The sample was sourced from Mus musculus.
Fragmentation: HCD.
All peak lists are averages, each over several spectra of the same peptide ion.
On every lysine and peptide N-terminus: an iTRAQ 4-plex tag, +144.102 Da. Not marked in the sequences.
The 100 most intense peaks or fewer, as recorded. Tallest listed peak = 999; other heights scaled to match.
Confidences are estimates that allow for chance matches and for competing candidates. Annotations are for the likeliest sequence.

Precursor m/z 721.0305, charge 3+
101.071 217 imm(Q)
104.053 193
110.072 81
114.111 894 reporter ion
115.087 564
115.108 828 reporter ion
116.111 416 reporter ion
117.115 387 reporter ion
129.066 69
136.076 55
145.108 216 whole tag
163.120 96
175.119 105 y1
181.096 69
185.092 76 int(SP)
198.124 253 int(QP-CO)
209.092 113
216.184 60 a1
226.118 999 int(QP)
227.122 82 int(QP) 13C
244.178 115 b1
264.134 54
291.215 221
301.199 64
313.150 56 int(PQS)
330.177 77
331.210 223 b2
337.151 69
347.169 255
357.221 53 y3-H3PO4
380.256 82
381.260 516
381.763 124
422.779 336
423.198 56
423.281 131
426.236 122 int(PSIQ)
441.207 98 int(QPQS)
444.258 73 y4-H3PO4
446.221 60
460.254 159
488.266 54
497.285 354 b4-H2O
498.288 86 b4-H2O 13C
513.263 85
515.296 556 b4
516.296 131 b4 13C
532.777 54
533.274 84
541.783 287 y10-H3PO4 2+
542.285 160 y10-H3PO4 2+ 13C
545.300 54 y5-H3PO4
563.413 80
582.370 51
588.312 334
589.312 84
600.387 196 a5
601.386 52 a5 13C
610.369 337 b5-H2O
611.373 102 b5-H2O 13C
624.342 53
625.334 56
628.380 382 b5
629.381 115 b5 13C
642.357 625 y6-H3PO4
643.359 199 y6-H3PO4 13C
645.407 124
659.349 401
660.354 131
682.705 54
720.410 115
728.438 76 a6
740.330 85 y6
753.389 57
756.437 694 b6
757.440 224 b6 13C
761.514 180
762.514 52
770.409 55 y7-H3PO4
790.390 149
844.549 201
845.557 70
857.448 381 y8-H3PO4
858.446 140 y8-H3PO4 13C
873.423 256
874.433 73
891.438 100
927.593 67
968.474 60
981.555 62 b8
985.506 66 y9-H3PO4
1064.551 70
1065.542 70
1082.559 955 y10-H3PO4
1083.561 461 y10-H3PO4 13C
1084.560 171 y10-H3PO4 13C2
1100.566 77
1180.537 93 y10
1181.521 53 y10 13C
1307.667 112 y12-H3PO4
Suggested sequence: VSPSIQPQPQSQPTSLS[+79.9663]R
Posterior probability: 90%
Other candidates: VSPSIQPQPQSQPTS[+79.9663]LSR (10%)
Mods: phosphorylation on S17 | Matched intensity: 65% | Cleavages seen: 8 of 17 | Source protein: Tensin-1 (Tns1, E9Q0S6) | Organism: Mus musculus